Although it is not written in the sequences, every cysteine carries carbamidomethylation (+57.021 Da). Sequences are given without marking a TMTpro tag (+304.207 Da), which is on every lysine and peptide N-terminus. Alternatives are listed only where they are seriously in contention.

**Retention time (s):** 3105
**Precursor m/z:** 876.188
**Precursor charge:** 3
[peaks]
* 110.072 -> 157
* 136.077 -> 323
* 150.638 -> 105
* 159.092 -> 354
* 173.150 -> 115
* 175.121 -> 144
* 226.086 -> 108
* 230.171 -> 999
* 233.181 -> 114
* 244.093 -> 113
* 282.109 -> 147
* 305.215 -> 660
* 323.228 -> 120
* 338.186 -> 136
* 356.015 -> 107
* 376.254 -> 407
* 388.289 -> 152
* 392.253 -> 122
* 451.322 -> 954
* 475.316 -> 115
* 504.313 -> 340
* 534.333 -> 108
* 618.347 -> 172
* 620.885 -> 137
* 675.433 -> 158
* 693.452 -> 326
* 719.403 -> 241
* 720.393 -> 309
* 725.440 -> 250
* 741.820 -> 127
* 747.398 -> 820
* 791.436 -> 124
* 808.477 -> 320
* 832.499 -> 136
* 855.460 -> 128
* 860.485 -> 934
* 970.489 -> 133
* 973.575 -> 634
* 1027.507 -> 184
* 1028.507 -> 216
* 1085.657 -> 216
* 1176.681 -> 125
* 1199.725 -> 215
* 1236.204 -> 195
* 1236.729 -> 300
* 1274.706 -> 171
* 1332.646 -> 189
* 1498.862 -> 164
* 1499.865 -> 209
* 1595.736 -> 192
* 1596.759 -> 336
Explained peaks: 159.092 = imm. W, 244.093 = int(NE), 305.215 = whole tag, 376.254 = b1+, 451.322 = y1+, 504.313 = b2+, 675.433 = y3-H2O+, 693.452 = y3+, 719.403 = a4+, 747.398 = b4+, 808.477 = y4+, 860.485 = b5+, 973.575 = b6+
Top hit: AQNELIWNIKDELK (near certain)
Intensity explained: 46%
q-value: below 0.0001
Taxon: Mus musculus
Neutral mass: 2625.542 Da
Stretches of unproven order: N3-E4, W7-K10, E12-L13

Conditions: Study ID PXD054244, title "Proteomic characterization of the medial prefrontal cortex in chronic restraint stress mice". Sample from Mus musculus. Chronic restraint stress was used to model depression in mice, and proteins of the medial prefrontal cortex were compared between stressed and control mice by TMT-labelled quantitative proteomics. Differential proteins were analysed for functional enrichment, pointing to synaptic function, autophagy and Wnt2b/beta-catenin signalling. Sample conditions: material: medial prefrontal cortex. Protein cleavage by trypsin. MS instrument: Orbitrap Fusion Lumos.